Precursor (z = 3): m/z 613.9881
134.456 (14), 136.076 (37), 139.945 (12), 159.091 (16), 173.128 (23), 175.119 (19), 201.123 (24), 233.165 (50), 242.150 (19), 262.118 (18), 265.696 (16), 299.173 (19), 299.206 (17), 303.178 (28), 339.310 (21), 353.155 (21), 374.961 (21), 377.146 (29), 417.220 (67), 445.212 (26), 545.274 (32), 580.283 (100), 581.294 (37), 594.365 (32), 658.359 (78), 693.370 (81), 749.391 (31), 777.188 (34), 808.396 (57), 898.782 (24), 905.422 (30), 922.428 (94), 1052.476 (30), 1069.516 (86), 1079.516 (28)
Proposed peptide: M(ox)VGIGAIIFNDLYNQR, 0.99
Modified residues: oxidation on M1
Matched intensity: 65%
Cleavages seen: 10 of 15
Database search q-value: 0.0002
Stretches of unproven order: M1-I4, G5-A6, Y13-N14
Peaks accounted for: y1 at 175.12 | y2 at 303.18 | y4 at 580.28 | y5 at 693.37 | y6 at 808.40 | y7 at 922.43 | y8 at 1069.52 | b4 at 417.22 | b6 at 545.27 | b7 at 658.36 | y8-NH3 at 1052.48 | b7-CH4SO at 594.37 | int. IGA at 242.15 | int. FN at 262.12 | int. GIGA at 299.17 | int. FND at 377.15 | immonium Y at 136.08

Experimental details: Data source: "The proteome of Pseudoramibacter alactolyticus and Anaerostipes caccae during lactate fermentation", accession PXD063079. Species in the dataset: Anaerostipes caccae and Pseudoramibacter alactolyticus. Sample details: material: cells; time: mid-exponential phase. Digestion enzyme: trypsin. Run on Q Exactive, fragmented with HCD.